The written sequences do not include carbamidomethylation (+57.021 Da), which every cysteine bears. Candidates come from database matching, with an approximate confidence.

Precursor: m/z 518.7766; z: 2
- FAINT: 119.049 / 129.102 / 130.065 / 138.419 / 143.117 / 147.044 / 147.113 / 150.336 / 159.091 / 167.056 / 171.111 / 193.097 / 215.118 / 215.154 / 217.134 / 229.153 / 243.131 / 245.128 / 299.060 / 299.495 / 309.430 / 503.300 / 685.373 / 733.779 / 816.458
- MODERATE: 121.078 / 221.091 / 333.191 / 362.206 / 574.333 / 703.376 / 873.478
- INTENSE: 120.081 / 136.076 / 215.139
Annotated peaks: 129.102 = y1-H2O, 136.076 = Imm-Y, 147.113 = y1, 159.091 = Imm-W, 193.097 = a2, 221.091 = b2, 333.191 = y2, 503.300 = y4, 574.333 = y5, 703.376 = y6, 816.458 = y7, 873.478 = y8
Peptide call: YGLEAGLWK
Certainty: 0.99
Mods: none; Elemental formula: C50H73N11O13; Calculated monoisotopic mass: 1035.5389 Da; Matched intensity: 39%; Bond coverage: 7 of 8; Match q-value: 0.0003; Protein's organism: Physcomitrium patens; Order not fixed by the main ion series: G6-L7

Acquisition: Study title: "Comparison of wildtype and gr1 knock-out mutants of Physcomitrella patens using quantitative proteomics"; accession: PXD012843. Organism: Physcomitrium patens. The study asks how loss of the plastid/mitochondrial glutathione reductase GR1 affects the moss proteome and redox balance. Wild-type background (redox sensor line) and gr1 knockout protonema were metabolically labelled with 15N and mixed, under low light or after 1 h of high light, with one label swap per light condition. Recorded for this sample: material: protonema; treatment: high light; time: 1 h; mixed genotypes: wild type background (plastid roGFP2 sensor line) and gr1 knockout. Peptides were produced with trypsin as the protease. Mass spectrometer: Q Exactive. Fragmentation method: HCD.